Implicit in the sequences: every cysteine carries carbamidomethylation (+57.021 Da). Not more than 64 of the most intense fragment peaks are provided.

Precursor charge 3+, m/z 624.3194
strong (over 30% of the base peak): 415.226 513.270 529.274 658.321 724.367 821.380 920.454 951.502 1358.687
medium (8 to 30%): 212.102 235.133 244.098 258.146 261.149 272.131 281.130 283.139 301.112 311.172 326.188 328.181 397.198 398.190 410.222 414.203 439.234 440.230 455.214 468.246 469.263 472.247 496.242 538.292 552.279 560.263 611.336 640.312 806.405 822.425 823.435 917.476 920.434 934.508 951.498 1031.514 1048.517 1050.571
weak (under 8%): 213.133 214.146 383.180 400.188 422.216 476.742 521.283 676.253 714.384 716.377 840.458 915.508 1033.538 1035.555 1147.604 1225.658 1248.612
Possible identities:
  VGDQLPNVQVYEGGPGNK (near certain)
PTMs: none | Molecular formula: C81H127N23O28 | Monoisotopic mass: 1869.9221 Da | Precursor mass error: +7.6 ppm | Matched intensity: 61% | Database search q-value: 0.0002
Annotation: 272.131 (b3), 311.172 (internal-PNV), 400.188 (b4), 414.203 (internal-GDQL), 415.226 (y4), 439.234 (internal-PNVQ), 472.247 (y5), 496.242 (b5-17), 513.270 (b5), 529.274 (y6), 640.312 (y7-18), 658.321 (y7), 724.367 (b7), 806.405 (b8-17), 821.380 (y8), 823.435 (b8), 920.454 (y9), 951.498 (b9), 1033.538 (b10-17), 1048.517 (y10), 1050.571 (b10), 1147.604 (y11), 1358.687 (y13)

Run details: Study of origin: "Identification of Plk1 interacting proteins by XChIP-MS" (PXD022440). organism=Xenopus laevis. The study asks which chromatin-bound and nuclear proteins interact with Polo-like kinase 1 during unperturbed DNA replication in Xenopus egg extracts. Sperm nuclei replicated in extract for 15 or 60 minutes were cross-linked, their chromatin was sheared, and it was immunoprecipitated with anti-Plk1 or pre-immune control serum before shotgun proteomics. The sample: material: chromatin immunoprecipitate from sperm nuclei replicated in egg extract; extract: formaldehyde cross-linked chromatin immunoprecipitation, in-gel tryptic digest. Proteins were subjected to digestion with trypsin. Acquisition instrument: TripleTOF 4600.